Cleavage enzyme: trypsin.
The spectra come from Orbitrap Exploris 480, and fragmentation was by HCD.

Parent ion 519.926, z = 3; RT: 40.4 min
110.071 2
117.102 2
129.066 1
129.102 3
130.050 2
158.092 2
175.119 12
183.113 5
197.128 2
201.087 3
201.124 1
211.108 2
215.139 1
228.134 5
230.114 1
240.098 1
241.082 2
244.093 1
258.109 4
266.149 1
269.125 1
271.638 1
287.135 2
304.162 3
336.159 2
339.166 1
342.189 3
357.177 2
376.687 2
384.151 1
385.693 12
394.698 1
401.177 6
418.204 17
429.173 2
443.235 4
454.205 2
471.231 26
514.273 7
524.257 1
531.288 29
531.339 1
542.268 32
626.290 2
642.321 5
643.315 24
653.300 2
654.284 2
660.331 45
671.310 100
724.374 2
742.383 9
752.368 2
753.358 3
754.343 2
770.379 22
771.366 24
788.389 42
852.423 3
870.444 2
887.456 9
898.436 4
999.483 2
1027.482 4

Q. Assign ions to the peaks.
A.
ion	m/z
y1	175.119
y2	304.162
y3	418.204
y4	531.288
y4 2+	266.149
y5	660.331
y6	788.389
y6 2+	394.698
y7	887.456
b4	342.189
b5	471.231
b6	542.268
b6 2+	271.638
b7	671.310
b7 2+	336.159
b8	770.379
b8 2+	385.693
b9	898.436
b10	1027.482
y1-NH3	158.092
y2-NH3	287.135
y3-NH3	401.177
y5-H2O	642.321
y6-NH3	771.366
y8-NH3	999.483
b5-NH3	454.205
b6-H2O	524.257
b7-H2O	653.300
b7-NH3	654.284
b8-H2O	752.368
b8-NH3	753.358
b8-H2O 2+	376.687
a5	443.235
a6	514.273
a7	643.315
a8	742.383
a9	870.444
internal GA	129.066
internal EA	201.087
internal VQ	228.134
internal QE-CO	230.114
internal QE-H2O	240.098
internal NE	244.093
internal QE	258.109
internal EVQ-H2O	339.166
internal EVQ	357.177

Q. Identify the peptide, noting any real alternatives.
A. RGAGEAEVQEINER - 99%

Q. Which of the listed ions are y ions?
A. y1, y2, y3, y4, y5, y6 and y7.

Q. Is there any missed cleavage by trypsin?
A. 1, located after R1.

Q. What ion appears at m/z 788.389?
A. Peak at m/z 788.389, assigned y6: the last 6 residues (QEINER), charge 1+.

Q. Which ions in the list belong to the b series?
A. b4, b5, b6, b7, b8, b9 and b10.